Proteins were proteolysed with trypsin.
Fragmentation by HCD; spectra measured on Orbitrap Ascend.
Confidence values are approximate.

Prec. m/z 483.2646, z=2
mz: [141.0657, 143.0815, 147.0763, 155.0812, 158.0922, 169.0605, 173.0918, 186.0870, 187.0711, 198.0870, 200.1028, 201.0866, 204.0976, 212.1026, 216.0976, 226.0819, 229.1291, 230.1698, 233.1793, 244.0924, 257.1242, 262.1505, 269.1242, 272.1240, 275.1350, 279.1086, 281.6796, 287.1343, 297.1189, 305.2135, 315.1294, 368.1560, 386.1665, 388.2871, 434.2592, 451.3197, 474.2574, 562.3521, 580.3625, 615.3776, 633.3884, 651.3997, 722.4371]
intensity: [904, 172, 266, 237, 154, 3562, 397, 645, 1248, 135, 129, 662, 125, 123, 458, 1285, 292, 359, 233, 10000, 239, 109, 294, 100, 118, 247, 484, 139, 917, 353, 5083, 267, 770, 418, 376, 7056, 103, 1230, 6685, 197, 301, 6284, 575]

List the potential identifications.
[+42.0106]-SGGAAEK[+304.2071] (confidence 0.99)

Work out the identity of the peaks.
y1 (451.32), y2 (580.36), y3 (651.40), y4 (722.44), b2 (187.07), b3 (244.09), b4 (315.13), b5 (386.17), y2-H2O (562.35), y3-H2O (633.39), b2-H2O (169.06), b3-H2O (226.08), b4-H2O (297.12), b5-H2O (368.16), a3 (216.10), a4 (287.13), precursor-H2O^2 (474.26), internal AA (143.08), internal AE-CO (173.09), internal GGA (186.09), internal GAA (200.10), internal AE (201.09), internal GGAA (257.12), internal AAE (272.12), intact tag (305.21)

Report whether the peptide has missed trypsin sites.
It has none.

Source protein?
Serine/threonine-protein kinase WNK1 (WNK1, Q9H4A3), residues 2 to 8.

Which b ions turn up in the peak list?
b2, b3, b4 and b5.

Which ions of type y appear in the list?
y1, y2, y3 and y4.